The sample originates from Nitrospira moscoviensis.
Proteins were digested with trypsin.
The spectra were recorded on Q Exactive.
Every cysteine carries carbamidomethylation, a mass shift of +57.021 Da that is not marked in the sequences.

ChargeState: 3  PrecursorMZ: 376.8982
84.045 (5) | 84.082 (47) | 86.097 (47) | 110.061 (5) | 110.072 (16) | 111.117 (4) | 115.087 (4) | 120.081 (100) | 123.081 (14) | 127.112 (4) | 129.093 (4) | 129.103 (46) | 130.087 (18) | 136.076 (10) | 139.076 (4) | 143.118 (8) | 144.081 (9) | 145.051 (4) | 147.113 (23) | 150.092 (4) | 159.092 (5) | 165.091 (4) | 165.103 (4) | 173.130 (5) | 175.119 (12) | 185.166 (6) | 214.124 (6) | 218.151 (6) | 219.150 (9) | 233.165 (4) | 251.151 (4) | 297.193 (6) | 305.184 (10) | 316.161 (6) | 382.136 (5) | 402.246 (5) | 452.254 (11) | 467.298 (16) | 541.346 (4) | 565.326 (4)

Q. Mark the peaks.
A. 147.113 [y1]; 218.151 [y2]; 305.184 [y3]; 452.254 [y4]; 467.298 [b5]; 129.103 [y1-18]; 130.087 [y1-17]; 143.118 [a2]; 297.193 [KPA internal]; 84.082 [immonium K-17]; 86.097 [immonium L/I]; 120.081 [immonium F]

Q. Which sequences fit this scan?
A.
* GIKPAPLFSAK, high, 99%

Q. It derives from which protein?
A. Uncharacterized protein (NITMOv2_1264, A0A0K2GAR3), residues 108 to 118.

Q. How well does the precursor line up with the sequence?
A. Compared with the calculated m/z (376.8974), the error amounts to +2.2 ppm.